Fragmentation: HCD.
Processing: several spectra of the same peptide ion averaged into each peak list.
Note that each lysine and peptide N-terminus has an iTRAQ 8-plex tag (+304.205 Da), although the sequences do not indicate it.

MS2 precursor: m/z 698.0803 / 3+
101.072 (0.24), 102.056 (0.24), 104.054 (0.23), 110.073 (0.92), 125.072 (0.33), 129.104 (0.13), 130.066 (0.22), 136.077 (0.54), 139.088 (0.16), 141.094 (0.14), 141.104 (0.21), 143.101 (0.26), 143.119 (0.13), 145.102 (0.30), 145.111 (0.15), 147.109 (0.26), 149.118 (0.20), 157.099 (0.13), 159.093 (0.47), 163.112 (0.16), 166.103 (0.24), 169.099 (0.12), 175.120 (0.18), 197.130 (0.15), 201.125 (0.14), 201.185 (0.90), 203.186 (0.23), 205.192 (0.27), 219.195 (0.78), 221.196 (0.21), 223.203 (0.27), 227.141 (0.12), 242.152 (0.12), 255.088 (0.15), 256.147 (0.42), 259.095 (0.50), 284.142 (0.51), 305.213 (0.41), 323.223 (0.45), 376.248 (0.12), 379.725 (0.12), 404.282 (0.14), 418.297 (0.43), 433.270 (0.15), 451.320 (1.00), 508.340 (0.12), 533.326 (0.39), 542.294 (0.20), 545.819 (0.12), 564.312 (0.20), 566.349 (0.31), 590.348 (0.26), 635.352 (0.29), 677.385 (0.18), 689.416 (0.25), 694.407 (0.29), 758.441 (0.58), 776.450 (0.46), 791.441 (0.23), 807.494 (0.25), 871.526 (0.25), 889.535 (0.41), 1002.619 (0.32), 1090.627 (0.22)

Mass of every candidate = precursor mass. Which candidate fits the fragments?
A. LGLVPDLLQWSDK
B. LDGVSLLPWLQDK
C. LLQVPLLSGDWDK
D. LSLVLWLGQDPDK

B

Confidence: secure
Matched peaks:
451.32,y(1)
758.44,b(5)-H2O
159.09,immonium W
776.45,b(5)
418.30,b(1)
889.54,b(6)
305.21,intact tag
533.33,b(2)
1002.62,b(7)
566.35,y(2)
694.41,y(3)
590.35,b(3)
871.53,b(6)-H2O
689.42,b(4)
807.49,y(4)
101.07,immonium Q
1090.63,y(6)
677.39,y(3)-NH3
545.82,y(6)^2